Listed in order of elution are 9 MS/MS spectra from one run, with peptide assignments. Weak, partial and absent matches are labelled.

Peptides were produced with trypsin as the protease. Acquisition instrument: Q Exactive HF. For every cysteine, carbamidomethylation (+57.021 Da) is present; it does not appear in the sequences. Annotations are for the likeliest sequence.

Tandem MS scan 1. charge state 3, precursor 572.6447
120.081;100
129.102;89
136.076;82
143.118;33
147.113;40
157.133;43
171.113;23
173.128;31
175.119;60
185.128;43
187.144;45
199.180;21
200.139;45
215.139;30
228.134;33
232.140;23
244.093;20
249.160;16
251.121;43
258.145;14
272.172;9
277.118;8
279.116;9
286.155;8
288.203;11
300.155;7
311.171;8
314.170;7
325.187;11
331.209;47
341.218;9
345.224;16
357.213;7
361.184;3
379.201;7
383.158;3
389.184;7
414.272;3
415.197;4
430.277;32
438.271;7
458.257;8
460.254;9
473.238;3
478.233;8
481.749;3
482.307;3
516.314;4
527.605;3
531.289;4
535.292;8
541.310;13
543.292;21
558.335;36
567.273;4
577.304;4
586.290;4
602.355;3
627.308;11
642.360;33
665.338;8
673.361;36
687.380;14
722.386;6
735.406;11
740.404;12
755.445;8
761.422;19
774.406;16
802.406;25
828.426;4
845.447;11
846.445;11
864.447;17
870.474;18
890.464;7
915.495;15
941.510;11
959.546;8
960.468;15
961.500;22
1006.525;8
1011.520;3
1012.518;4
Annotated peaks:
- y1, 175.119
- y2, 232.140
- b2, 258.145
- internal-IDA, 300.155
- y3, 331.209
- internal-EWV, 415.197
- y4, 430.277
- y5-17, 541.310
- b4, 543.292
- y5, 558.335
- b5, 642.360
- y6, 673.361
- b6, 755.445
- y7, 774.406
- y8-17, 828.426
- y8, 845.447
- y8+i, 846.445
- b7, 870.474
- b8, 941.510
- y9, 960.468
Candidates:
  KEWVVIDATDQVVGR via the M+1 peak (0.99)
Mods: none | Calculated mass: 1713.9050 Da | Bond coverage: 12 of 14 | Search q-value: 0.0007

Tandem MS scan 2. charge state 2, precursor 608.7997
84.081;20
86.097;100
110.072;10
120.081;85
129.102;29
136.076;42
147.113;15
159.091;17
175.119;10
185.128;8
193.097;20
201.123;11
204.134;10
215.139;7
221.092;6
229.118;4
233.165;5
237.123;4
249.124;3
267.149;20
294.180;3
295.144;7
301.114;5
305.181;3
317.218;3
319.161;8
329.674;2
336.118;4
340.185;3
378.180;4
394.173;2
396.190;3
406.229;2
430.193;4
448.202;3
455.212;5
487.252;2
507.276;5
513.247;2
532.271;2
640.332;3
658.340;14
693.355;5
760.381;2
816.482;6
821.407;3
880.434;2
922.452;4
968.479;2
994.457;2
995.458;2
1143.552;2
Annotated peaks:
- immonium K-17, 84.081
- immonium L/I, 86.097
- immonium F, 120.081
- y1-18, 129.102
- immonium Y, 136.076
- y1, 147.113
- y2, 204.134
- internal-FT, 249.124
- a2, 267.149
- b2, 295.144
- y3, 319.161
- y6(2+), 329.674
- internal-PIE, 340.185
- b3-18, 378.180
- b3, 396.190
- y4-18, 430.193
- y4, 448.202
- internal-PIEN[+0.9840], 455.212
- y6-18, 640.332
- y6, 658.340
- y7, 821.407
- y8, 922.452
- b8-18, 995.458
Candidates:
  FFTYPIEN[+0.9840]GK (0.99)
Mods: deamidation on N8 | Calculated mass: 1215.5812 Da | Bond coverage: 7 of 9 | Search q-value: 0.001

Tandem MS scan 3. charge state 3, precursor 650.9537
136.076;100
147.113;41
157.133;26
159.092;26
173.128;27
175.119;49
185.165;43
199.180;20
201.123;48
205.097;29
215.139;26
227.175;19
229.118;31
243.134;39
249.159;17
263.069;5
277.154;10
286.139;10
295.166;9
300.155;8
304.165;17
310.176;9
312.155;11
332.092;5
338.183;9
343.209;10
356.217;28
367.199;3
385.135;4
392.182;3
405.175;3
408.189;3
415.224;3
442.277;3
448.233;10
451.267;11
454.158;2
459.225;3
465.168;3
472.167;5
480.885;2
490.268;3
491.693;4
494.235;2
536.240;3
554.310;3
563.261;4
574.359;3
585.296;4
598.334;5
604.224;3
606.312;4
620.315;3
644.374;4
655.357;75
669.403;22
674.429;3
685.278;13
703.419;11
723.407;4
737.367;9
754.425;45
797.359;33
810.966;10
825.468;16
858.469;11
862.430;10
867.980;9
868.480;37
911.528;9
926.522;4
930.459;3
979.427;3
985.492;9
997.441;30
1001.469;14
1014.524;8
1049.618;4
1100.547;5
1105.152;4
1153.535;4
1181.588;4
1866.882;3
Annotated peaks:
- immonium Y, 136.076
- y1, 175.119
- internal-VGF, 304.165
- y2, 338.183
- b4-18, 385.135
- y3, 451.267
- b5-18, 472.167
- y4, 598.334
- b6, 604.224
- y5, 655.357
- b7-18, 685.278
- y6, 754.425
- y7, 825.468
- y8, 985.492
Candidates:
  EASDSNVDM[+15.9949]CAVGFLYR via the M+1 peak (0.99)
Mods: oxidation on M9 | Calculated mass: 1948.8295 Da | Bond coverage: 9 of 16 | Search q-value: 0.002

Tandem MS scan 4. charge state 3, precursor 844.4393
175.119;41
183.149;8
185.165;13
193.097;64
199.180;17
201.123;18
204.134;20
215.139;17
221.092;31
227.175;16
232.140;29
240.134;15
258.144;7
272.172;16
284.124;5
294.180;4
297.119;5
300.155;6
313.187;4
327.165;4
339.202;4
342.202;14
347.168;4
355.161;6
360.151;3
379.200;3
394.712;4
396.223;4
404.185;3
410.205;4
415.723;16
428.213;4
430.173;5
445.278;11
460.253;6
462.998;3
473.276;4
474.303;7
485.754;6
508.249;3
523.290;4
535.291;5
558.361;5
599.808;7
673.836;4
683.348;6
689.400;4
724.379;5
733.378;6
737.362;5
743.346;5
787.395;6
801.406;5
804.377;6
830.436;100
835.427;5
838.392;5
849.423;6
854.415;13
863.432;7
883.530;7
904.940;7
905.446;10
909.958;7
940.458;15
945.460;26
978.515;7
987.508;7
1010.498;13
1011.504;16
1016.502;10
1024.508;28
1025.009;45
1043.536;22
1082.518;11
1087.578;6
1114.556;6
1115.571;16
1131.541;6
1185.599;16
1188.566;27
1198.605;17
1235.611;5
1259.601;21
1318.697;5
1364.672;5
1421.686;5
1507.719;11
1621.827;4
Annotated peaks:
- y1, 175.119
- internal-IAAG, 313.187
- b3-17, 339.202
- y8(2+), 415.723
- internal-AGWD, 430.173
- y4, 474.303
- y7, 733.378
- b7, 801.406
- y8, 830.436
- y9, 945.460
- b9, 987.508
- y10, 1131.541
- y11, 1188.566
- y12, 1259.601
Candidates:
  LNKETNTVSVIAAGWDPGSDSIVR via the M+2 peak (0.90)
Mods: none | Calculated mass: 2528.2871 Da | Bond coverage: 10 of 23 | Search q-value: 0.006

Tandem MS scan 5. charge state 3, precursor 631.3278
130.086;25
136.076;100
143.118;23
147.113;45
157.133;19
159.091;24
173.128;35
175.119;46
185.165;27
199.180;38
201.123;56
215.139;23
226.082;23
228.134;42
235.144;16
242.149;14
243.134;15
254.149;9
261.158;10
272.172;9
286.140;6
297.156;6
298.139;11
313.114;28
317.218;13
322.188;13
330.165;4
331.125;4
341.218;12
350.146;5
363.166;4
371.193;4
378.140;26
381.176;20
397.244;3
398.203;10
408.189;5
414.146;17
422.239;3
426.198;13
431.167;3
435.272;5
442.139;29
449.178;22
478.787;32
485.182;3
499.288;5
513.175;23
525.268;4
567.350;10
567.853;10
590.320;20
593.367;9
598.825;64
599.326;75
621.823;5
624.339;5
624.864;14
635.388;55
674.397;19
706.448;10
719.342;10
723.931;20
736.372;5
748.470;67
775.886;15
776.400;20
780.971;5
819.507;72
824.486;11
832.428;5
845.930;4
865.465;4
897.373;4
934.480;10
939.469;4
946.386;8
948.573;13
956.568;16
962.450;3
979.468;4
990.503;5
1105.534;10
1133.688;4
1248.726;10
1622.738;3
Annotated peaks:
- y1-17, 130.086
- y1, 147.113
- immonium W, 159.091
- b3, 228.134
- y3, 317.218
- b4, 341.218
- y12(2+), 719.342
- y13(2+), 775.886
- y14(2+), 832.428
- y8, 990.503
- y9, 1105.534
Candidates:
  GGIILM[+15.9949]GKDFENPWGLK via the M+1 peak (0.70)

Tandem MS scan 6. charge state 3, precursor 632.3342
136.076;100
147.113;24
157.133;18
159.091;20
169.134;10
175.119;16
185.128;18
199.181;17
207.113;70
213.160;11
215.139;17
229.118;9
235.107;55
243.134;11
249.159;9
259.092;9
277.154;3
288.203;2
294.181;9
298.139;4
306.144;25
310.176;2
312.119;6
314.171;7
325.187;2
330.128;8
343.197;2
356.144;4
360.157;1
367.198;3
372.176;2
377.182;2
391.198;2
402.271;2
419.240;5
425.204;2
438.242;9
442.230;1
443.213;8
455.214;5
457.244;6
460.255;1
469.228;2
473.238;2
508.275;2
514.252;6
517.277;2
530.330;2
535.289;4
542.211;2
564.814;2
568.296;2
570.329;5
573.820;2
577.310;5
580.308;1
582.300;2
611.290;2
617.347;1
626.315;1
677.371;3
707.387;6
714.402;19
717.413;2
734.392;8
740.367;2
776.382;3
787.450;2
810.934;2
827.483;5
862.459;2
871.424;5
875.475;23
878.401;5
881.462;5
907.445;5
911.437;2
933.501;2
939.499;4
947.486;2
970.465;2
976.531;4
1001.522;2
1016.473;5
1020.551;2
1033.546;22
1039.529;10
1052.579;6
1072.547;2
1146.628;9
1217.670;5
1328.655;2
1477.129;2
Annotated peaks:
- immonium Y, 136.076
- y1, 147.113
- internal-AL-28, 157.133
- internal-AL, 185.128
- a2, 207.113
- internal-LE-28, 215.139
- b2, 235.107
- internal-LE, 243.134
- internal-EE, 259.092
- y2-17, 277.154
- y2, 294.181
- b3, 306.144
- internal-EEA-18, 312.119
- internal-ALE, 314.171
- internal-EEA, 330.128
- internal-ALGT, 343.197
- internal-LEE, 372.176
- internal-PAHI, 419.240
- y7(2+), 438.242
- internal-ALEE, 443.213
- y3, 457.244
- y9-18(2+), 508.275
- y9(2+), 517.277
- y10-18(2+), 564.814
- y4, 570.329
- y10(2+), 573.820
- internal-PAHIY, 582.300
- parent-17(3+), 626.315
- y5, 707.387
- y7, 875.475
- parent(2+), 947.486
- y8, 976.531
- y9, 1033.546
- y10, 1146.628
- y11, 1217.670
Candidates:
  AYALEEALGTPAHIYFK via the M+1 peak (0.99)
Mods: none | Calculated mass: 1892.9672 Da | Bond coverage: 12 of 16 | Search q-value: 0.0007

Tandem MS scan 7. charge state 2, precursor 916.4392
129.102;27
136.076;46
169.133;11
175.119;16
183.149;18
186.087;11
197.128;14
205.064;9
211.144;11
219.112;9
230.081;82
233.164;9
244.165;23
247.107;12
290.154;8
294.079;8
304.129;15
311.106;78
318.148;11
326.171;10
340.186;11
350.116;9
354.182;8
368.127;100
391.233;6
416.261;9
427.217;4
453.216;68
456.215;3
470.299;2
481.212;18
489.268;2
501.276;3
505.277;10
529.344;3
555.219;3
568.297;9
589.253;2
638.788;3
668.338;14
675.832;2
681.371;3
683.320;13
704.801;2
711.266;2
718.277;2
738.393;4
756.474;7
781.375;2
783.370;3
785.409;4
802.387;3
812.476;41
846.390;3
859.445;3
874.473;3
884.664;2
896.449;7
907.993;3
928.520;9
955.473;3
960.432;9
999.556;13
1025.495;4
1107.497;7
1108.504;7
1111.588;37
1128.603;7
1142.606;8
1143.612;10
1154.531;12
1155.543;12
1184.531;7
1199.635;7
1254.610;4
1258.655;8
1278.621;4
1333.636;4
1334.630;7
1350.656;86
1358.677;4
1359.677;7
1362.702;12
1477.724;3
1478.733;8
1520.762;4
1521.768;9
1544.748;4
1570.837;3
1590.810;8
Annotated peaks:
- y1-18, 129.102
- immonium Y, 136.076
- y2, 244.165
- b2-64, 247.107
- b3-64, 304.129
- b2, 311.106
- internal-M[+15.9949]GI, 318.148
- internal-PVE, 326.171
- b3-18, 350.116
- b3, 368.127
- y3, 391.233
- a4, 453.216
- b4, 481.212
- y4, 505.277
- internal-PVEEI, 568.297
- y5, 668.338
- y11(2+), 675.832
- internal-PVEEID, 683.320
- y6, 783.370
- y7, 896.449
- y8, 1025.495
- y9, 1154.531
- y9+i, 1155.543
- y11-17, 1333.636
- y11-17+i, 1334.630
- y11, 1350.656
- y13, 1520.762
- y13+i, 1521.768
Candidates:
  YM[+15.9949]GIPVEEIDYNFPK via the M+1 peak (0.99)
Mods: oxidation on M2 | Calculated mass: 1829.8546 Da | Bond coverage: 11 of 14 | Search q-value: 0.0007

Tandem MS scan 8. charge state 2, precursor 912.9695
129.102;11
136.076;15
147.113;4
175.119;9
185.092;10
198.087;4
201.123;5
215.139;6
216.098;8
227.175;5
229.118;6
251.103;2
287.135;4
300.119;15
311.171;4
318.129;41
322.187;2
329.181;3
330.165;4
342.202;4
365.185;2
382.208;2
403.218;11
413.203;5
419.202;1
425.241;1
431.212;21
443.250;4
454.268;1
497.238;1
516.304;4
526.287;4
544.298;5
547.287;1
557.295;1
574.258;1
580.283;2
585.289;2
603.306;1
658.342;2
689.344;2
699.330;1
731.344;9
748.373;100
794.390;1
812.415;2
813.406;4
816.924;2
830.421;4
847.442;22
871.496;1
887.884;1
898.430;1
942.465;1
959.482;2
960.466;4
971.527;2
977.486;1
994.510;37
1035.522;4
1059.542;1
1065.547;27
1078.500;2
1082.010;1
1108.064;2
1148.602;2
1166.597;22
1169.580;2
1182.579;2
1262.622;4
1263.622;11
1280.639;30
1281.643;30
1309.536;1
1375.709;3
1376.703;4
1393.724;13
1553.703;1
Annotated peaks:
- y1, 175.119
- b2-18, 185.092
- internal-NT-18, 198.087
- internal-DL-28, 201.123
- internal-NT, 216.098
- internal-LL, 227.175
- internal-DL, 229.118
- internal-NTA, 287.135
- b3-18, 300.119
- internal-LNT-18, 311.171
- b3, 318.129
- y2, 322.187
- internal-LNT, 329.181
- internal-TDL, 330.165
- internal-DLL, 342.202
- a4, 403.218
- b4-18, 413.203
- y3-17, 419.202
- b4, 431.212
- internal-TDLL, 443.250
- a5, 516.304
- b5-18, 526.287
- b5, 544.298
- internal-PAGSNF, 574.258
- y5, 580.283
- b6, 658.342
- y7-17, 731.344
- y7, 748.373
- b8-18, 812.415
- b8-17, 813.406
- b8, 830.421
- y8, 847.442
- b9-18, 959.482
- b9-17, 960.466
- b9, 977.486
- y9, 994.510
- b10-17, 1059.542
- y10, 1065.547
- y11, 1166.597
- y12-18, 1262.622
- y12-17, 1263.622
- y12, 1280.639
- y12+i, 1281.643
- y13-18, 1375.709
- y13-17, 1376.703
- y13, 1393.724
Candidates:
  TTDLLNTAFVPAGSNFR via the M+1 peak (0.99)
Mods: none | Calculated mass: 1822.9214 Da | Bond coverage: 11 of 16 | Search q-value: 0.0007

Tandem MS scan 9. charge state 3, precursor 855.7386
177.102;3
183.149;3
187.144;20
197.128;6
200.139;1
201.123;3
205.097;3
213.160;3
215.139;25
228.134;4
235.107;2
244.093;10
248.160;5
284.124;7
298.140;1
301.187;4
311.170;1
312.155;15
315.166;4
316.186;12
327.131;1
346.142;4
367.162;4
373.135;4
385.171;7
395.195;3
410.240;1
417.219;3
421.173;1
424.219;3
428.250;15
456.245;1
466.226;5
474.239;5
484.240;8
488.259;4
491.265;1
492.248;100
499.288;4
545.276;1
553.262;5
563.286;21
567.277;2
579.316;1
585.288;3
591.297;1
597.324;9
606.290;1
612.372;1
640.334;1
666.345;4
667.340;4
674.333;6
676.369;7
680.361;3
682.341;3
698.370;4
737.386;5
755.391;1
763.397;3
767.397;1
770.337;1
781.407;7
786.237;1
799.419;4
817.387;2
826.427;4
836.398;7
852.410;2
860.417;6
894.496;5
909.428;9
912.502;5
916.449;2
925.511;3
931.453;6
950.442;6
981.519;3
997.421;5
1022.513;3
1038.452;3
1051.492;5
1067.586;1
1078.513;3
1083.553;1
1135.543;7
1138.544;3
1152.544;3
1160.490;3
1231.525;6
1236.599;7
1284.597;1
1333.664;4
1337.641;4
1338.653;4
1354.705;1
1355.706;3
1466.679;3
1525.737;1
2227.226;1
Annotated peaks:
- a2, 177.102
- b2, 205.097
- y3, 424.219
- y4, 553.262
- y5, 666.345
- y12(2+), 667.340
- y6, 737.386
- y22(3+), 836.398
- y7, 852.410
- y8, 909.428
- b9, 997.421
- y9, 1022.513
- y19-18(2+), 1078.513
- b10, 1160.490
- b11, 1231.525
- y11, 1236.599
- y12, 1333.664
Candidates:
  GFADAKEYDYAPVDLGDAIENYK via the M+1 peak (0.90)
Mods: none | Calculated mass: 2563.1755 Da | Bond coverage: 13 of 22 | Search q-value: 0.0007